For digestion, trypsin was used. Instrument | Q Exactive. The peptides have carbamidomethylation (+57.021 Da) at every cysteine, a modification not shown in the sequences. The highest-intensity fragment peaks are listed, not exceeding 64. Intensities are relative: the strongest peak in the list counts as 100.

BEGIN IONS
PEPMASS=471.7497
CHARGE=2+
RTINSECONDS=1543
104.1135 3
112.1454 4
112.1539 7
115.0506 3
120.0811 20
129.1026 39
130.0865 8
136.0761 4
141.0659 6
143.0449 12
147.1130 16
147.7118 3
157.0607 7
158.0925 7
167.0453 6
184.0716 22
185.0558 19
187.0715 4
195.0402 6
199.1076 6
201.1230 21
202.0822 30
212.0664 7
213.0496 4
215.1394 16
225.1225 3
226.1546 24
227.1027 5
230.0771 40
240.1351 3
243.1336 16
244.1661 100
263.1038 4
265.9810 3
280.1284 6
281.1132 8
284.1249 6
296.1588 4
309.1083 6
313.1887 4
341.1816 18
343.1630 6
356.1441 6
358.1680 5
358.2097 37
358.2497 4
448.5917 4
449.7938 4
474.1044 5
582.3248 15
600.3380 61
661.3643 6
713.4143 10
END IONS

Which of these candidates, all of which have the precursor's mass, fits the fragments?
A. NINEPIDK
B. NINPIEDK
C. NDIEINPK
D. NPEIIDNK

C fits best.

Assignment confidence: 0.99
Matched peaks: {"y1-H2O": 129.1026, "y1-NH3": 130.0865, "y1": 147.1130, "a2": 202.0822, "b2-H2O": 212.0664, "b2-NH3": 213.0496, "int(IE-CO)": 215.1394, "int(IE-H2O)": 225.1225, "y2-H2O": 226.1546, "b2": 230.0771, "int(IE)": 243.1336, "y2": 244.1661, "y3-NH3": 341.1816, "b3": 343.1630, "y3": 358.2097, "y5-H2O": 582.3248, "y5": 600.3380, "y6": 713.4143}